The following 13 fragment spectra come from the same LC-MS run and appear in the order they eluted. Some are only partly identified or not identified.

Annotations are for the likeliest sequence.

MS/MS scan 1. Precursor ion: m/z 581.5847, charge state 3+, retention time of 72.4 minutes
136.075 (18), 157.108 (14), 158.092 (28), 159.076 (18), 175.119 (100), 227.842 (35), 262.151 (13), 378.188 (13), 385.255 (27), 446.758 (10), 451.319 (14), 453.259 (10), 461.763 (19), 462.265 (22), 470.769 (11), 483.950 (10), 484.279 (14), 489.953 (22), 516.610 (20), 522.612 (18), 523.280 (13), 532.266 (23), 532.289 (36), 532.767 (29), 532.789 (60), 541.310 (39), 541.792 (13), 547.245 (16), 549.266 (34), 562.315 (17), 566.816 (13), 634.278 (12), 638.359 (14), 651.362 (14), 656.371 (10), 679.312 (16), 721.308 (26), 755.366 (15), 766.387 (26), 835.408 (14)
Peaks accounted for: 175.119 -> y1 | 158.092 -> y1-17 | 766.387 -> b5 | 721.308 -> y7-98 | 562.315 -> b3-18 | 547.245 -> y5-98 | 157.108 -> y1-18 | 835.408 -> b6-18 | 651.362 -> b4 | 262.151 -> y2 | 634.278 -> y6-98
Putative peptide: (tmtpro)-STSADSASSS(ph)DTSR, 0.40; else (tmtpro)-STSADSASSSDT(ph)SR, 0.40; else (tmtpro)-STSADSASSSDTS(ph)R, 0.10; else (tmtpro)-STSADSASS(ph)SDTSR, 0.05
The fragments leave the site open.

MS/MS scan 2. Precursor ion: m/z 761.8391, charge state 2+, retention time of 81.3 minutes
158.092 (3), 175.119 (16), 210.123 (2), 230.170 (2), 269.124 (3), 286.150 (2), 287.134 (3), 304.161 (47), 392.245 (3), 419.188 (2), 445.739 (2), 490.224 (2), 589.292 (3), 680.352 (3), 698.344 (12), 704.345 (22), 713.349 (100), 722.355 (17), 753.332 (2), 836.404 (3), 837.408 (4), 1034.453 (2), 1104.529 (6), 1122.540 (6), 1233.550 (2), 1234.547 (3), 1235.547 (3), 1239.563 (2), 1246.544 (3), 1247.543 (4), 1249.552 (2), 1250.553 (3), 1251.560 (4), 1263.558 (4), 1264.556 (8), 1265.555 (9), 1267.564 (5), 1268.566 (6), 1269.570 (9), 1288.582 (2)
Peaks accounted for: 304.161 -> y2 | 175.119 -> y1 | 837.408 -> b7-98 isotope | 836.404 -> b7-98 | 589.292 -> y5 | 158.092 -> y1-17 | 392.245 -> b1 | 287.134 -> y2-17 | 680.352 -> b5 | 490.224 -> y4 | 286.150 -> y2-18 | 419.188 -> y3
Putative peptide: (tmtpro)-SSGSGSS(ph)VADER, 0.50; else (tmtpro)-SSGSGS(ph)SVADER, 0.45
The fragments leave the site open.

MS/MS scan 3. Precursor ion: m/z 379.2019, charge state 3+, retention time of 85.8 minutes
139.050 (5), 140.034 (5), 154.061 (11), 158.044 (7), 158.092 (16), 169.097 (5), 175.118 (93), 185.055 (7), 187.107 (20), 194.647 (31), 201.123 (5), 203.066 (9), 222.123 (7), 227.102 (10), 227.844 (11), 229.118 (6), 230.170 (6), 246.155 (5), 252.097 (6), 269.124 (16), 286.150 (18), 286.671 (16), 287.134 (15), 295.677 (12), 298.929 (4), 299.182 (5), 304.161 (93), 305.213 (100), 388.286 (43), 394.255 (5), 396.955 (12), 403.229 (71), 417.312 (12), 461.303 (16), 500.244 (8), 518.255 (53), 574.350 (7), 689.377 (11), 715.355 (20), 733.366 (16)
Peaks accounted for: 305.213 -> whole tag | 175.118 -> y1 | 403.229 -> y3 | 518.255 -> y4 | 715.355 -> b4-18 | 158.092 -> y1-17 | 733.366 -> b4 | 500.244 -> y4-18
Putative peptide: (tmtpro)-EPSDDLR, 0.30; else another sequence or form, 0.70

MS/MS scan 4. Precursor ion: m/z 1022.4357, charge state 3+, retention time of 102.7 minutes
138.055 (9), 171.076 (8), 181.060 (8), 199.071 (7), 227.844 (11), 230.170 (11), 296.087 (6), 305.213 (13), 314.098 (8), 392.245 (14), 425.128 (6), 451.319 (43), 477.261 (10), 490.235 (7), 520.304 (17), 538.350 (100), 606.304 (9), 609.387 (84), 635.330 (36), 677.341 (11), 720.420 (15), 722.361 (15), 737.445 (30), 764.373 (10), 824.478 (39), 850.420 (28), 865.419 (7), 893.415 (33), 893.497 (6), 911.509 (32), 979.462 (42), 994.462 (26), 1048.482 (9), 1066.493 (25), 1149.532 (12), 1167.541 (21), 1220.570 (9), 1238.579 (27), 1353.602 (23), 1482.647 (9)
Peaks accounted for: 538.350 -> y2 | 609.387 -> y3 | 451.319 -> y1 | 824.478 -> y5 | 911.509 -> y6 | 737.445 -> y4 | 520.304 -> b2 | 720.420 -> y4-17 | 392.245 -> b1 | 305.213 -> whole tag | 893.497 -> y6-18
Putative peptide: (tmtpro)-SQNS(ph)QESTADESEDDM(ox)SSQASK(tmtpro), 0.35; else (tmtpro)-SQNSQESTADES(ph)EDDM(ox)SSQASK(tmtpro), 0.30; else (tmtpro)-SQNSQES(ph)TADESEDDM(ox)SSQASK(tmtpro), 0.15; else (tmtpro)-SQNSQEST(ph)ADESEDDM(ox)SSQASK(tmtpro), 0.10
The fragments leave the site open.

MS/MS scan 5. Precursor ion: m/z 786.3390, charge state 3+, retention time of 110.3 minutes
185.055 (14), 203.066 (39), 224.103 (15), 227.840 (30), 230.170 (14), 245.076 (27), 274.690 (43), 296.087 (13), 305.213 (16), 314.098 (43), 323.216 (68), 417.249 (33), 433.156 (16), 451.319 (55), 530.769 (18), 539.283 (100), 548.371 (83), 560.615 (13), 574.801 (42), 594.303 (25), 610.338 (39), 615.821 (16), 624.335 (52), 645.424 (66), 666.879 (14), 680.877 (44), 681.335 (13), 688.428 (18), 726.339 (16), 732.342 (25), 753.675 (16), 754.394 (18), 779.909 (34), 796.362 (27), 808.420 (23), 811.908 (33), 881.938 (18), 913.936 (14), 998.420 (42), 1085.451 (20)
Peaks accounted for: 548.371 -> y2 | 323.216 -> y3^2+ | 645.424 -> y3 | 451.319 -> y1 | 274.690 -> y2^2+ | 998.420 -> b7 | 796.362 -> b5 | 594.303 -> b3 | 732.342 -> y11-98^2+ | 1085.451 -> b8 | 753.675 -> parent-98^3+ | 305.213 -> whole tag | 681.335 -> b4
Putative peptide: (tmtpro)-SSDSDSDSSS(ph)EDEPPK(tmtpro), 0.50; else (tmtpro)-SSDSDSDSS(ph)SEDEPPK(tmtpro), 0.35; else another sequence or form, 0.15
The fragments leave the site open.

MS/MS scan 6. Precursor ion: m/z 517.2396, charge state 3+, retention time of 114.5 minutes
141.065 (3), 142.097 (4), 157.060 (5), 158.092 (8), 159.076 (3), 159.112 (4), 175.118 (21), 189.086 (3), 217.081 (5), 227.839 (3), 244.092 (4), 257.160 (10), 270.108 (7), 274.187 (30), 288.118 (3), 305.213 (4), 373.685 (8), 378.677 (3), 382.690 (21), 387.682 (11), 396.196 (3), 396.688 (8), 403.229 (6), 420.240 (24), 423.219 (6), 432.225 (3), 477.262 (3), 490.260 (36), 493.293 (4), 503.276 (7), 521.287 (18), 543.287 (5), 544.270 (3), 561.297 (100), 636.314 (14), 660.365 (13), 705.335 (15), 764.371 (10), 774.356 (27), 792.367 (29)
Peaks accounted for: 561.297 -> y5 | 490.260 -> y4 | 274.187 -> y2 | 792.367 -> b5-98 | 420.240 -> b1 | 175.118 -> y1 | 521.287 -> b2 | 705.335 -> b4-98 | 636.314 -> b3 | 660.365 -> y6 | 257.160 -> y2-17 | 158.092 -> y1-17 | 270.108 -> int ASE-18 | 503.276 -> b2-18 | 403.229 -> y3 | 543.287 -> y5-18 | 217.081 -> int TD | 305.213 -> whole tag | 493.293 -> a2 | 288.118 -> int ASE | 189.086 -> int TD-28 | 544.270 -> y5-17 | 141.065 -> int AS-18 | 159.076 -> int AS
Putative peptide: (tmtpro)-DTDS(ph)SVASEVR, 0.65; else (tmtpro)-DTDSS(ph)VASEVR, 0.30
The fragments leave the site open.

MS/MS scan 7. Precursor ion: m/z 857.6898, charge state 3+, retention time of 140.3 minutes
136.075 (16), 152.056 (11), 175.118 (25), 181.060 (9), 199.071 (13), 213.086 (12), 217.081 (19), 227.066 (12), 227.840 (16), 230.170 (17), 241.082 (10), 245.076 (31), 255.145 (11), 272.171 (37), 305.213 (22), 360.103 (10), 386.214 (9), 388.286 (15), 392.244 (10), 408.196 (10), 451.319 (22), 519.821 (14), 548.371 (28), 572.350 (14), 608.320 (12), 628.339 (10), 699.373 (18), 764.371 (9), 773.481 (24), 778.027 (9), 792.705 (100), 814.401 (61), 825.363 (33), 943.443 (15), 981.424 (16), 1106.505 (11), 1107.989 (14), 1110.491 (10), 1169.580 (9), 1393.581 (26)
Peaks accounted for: 814.401 -> y7 | 272.171 -> y2 | 1393.581 -> y12 | 175.118 -> y1 | 305.213 -> whole tag | 699.373 -> y6 | 981.424 -> b7-98 | 136.075 -> immonium Y | 943.443 -> y8 | 608.320 -> b3 | 1106.505 -> y9 | 255.145 -> y2-17 | 392.244 -> b1 | 628.339 -> y5 | 386.214 -> y3 | 764.371 -> b5-98
Putative peptide: (tmtpro)-SSES(ph)SC(cam)GVDGDYEDAELNPR, 0.55; else (tmtpro)-SSESS(ph)C(cam)GVDGDYEDAELNPR, 0.45
The fragments leave the site open.

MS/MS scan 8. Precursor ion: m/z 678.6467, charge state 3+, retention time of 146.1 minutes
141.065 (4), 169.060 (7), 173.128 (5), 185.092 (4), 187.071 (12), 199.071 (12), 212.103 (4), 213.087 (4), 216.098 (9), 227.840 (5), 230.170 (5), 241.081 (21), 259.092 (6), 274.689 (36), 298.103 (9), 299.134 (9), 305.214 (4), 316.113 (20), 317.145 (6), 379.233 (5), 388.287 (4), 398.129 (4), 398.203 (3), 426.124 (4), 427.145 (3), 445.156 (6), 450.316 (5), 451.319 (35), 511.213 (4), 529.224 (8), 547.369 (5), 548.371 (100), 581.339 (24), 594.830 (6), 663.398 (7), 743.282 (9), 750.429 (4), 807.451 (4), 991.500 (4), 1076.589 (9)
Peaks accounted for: 548.371 -> y2 | 274.689 -> y2^2+ | 451.319 -> y1 | 241.081 -> b2-18 | 316.113 -> b3 | 187.071 -> int EG | 299.134 -> int SQT-18 | 743.282 -> b7-18 | 298.103 -> b3-18 | 1076.589 -> y8-98 | 216.098 -> int SQ | 663.398 -> y3 | 169.060 -> int EG-18 | 445.156 -> b4 | 317.145 -> int SQT | 259.092 -> b2 | 305.214 -> whole tag | 807.451 -> y5 | 213.087 -> int DP | 750.429 -> y4 | 185.092 -> int DP-28 | 427.145 -> b4-18
Putative peptide: (ac)-SEGESQTVLS(ph)SGSDPK(tmtpro), 0.50; else (ac)-SEGESQTVLSS(ph)GSDPK(tmtpro), 0.40; else (ac)-SEGES(ph)QTVLSSGSDPK(tmtpro), 0.05
The fragments leave the site open.

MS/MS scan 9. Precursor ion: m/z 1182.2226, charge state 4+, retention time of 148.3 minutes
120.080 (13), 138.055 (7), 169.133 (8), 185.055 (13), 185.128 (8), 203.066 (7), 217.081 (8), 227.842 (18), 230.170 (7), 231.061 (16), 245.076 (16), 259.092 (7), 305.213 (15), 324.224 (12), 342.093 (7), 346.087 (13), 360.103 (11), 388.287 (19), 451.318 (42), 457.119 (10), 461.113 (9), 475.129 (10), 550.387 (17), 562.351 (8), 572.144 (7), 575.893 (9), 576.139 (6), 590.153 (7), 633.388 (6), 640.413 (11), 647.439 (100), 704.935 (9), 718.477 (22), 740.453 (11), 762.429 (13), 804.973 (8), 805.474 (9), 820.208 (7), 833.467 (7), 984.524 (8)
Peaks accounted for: no ion series assigned
Putative peptide: no reliable match

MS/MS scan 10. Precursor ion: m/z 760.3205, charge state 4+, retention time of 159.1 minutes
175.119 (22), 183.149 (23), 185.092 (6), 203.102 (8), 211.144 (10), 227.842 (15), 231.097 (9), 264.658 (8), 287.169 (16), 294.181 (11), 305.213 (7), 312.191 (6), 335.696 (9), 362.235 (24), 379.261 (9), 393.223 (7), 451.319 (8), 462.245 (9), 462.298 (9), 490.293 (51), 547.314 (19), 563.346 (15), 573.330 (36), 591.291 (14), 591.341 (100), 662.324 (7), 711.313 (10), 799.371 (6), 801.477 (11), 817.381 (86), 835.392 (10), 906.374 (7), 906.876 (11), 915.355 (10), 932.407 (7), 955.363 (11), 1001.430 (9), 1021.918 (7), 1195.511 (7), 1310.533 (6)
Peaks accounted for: 591.341 -> b3 | 817.381 -> y7-98 | 490.293 -> b2 | 573.330 -> b3-18 | 362.235 -> b1 | 183.149 -> int PL-28 | 175.119 -> y1 | 563.346 -> a3 | 591.291 -> y5-98 | 294.181 -> int TPL-18 | 955.363 -> y17-98^2+ | 801.477 -> b5 | 915.355 -> y7 | 211.144 -> int PL | 462.245 -> y4-98 | 462.298 -> a2 | 231.097 -> int TE | 203.102 -> int TE-28 | 305.213 -> whole tag | 932.407 -> y8-98 | 393.223 -> y3 | 312.191 -> int TPL
Putative peptide: (tmtpro)-GQTPLTEGSEDLDGHS(ph)DPEES(ph)FAR, 0.50; else (tmtpro)-GQTPLTEGS(ph)EDLDGHSDPEES(ph)FAR, 0.35; else another sequence or form, 0.15
The fragments leave the site open.

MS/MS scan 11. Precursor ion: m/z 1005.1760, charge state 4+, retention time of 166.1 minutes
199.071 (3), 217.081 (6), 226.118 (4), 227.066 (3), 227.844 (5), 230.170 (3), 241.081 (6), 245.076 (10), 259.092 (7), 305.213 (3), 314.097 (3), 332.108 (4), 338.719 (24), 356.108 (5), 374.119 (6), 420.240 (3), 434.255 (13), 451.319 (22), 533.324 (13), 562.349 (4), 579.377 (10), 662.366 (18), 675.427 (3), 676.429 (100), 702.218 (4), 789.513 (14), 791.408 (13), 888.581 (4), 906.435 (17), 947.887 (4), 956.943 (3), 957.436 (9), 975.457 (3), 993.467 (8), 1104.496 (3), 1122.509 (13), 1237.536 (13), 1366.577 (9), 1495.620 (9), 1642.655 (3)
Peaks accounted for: 676.429 -> y3 | 338.719 -> y3^2+ | 451.319 -> y1 | 662.366 -> b3 | 906.435 -> b5 | 789.513 -> y4 | 533.324 -> b2 | 1122.509 -> b7 | 434.255 -> b1 | 791.408 -> b4 | 1237.536 -> b8 | 245.076 -> int ED | 579.377 -> y2 | 1366.577 -> b9 | 1495.620 -> b10 | 993.467 -> b6 | 259.092 -> int EE | 241.081 -> int EE-18 | 217.081 -> int SE | 374.119 -> int EED | 356.108 -> int EED-18 | 332.108 -> int EDS | 562.349 -> y2-17 | 888.581 -> y5 | 226.118 -> int PQ | 1642.655 -> b11 | 227.066 -> int ED-18 | 305.213 -> whole tag | 975.457 -> b6-18 | 314.097 -> int EDS-18 | 199.071 -> int SE-18 | 1104.496 -> b7-18
Putative peptide: (tmtpro)-EVEEDSEDEEM(ox)SEDEEDDS(ph)SGEEVVIPQK(tmtpro), 0.35; else (tmtpro)-EVEEDSEDEEM(ox)SEDEEDDSS(ph)GEEVVIPQK(tmtpro), 0.30; else (tmtpro)-EVEEDSEDEEM(ox)S(ph)EDEEDDSSGEEVVIPQK(tmtpro), 0.30
The fragments leave the site open.

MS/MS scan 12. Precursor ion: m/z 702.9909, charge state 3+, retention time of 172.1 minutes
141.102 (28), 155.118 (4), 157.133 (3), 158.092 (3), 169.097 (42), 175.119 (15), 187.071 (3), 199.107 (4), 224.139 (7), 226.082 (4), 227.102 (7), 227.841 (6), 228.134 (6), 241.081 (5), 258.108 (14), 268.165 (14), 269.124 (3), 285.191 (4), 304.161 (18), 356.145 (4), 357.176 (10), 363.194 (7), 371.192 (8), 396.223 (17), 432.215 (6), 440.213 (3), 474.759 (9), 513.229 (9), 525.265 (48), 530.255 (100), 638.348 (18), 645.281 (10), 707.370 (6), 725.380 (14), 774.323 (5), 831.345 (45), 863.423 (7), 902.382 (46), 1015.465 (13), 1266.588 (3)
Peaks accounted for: no ion series assigned
Putative peptide: unknown

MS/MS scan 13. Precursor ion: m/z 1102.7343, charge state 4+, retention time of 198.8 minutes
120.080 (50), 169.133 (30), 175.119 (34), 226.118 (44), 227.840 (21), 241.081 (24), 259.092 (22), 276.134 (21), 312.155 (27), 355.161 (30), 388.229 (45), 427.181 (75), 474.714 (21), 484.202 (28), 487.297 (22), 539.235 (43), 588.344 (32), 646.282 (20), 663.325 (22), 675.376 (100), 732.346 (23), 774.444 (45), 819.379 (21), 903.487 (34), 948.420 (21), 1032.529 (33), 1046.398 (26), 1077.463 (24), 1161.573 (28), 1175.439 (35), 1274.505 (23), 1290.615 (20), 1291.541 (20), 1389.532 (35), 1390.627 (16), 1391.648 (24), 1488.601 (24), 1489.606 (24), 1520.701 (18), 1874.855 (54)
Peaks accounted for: 675.376 -> y6 | 427.181 -> int PVDD | 1874.855 -> y16 | 120.080 -> immonium F | 774.444 -> y7 | 388.229 -> y3 | 226.118 -> int PQ | 1175.439 -> b7 | 1389.532 -> b9 | 175.119 -> y1 | 903.487 -> y8 | 1032.529 -> y9 | 588.344 -> y5 | 355.161 -> int PQE | 484.202 -> int PQEE | 1161.573 -> y10 | 312.155 -> int PVD | 1046.398 -> b6 | 1391.648 -> y12 | 1489.606 -> b10 isotope | 1077.463 -> b7-98 | 1488.601 -> b10 | 241.081 -> int EE-18 | 732.346 -> b4-98 | 1274.505 -> b8 | 663.325 -> b3 | 259.092 -> int EE | 487.297 -> y4 | 948.420 -> b6-98 | 276.134 -> int FQ | 819.379 -> b5-98 | 1290.615 -> y11 | 1520.701 -> y13 | 1390.627 -> b10-98
Putative peptide: (tmtpro)-ENDS(ph)SEEVDVFQGSSPVDDIPQEETEEEEVSTVNVR, 0.80; else (tmtpro)-ENDSS(ph)EEVDVFQGSSPVDDIPQEETEEEEVSTVNVR, 0.15
The fragments leave the site open.

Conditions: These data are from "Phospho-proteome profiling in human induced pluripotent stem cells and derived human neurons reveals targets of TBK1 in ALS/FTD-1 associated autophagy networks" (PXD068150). The sample originates from Homo sapiens. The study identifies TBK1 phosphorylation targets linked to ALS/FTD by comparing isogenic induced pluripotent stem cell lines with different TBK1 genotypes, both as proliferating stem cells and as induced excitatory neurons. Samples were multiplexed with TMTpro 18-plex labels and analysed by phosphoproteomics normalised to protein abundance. Cell pellets lysed in guanidine HCl, reduced, alkylated, LysC/trypsin digested, TMTpro 18-plex labelled and pooled; TiO2 phosphopeptide enrichment with flow-through kept; high-pH reversed-phase fractionation; Orbitrap LC-MS/MS with HCD MS2. Enzyme: trypsin. MS2 fragmentation method: HCD.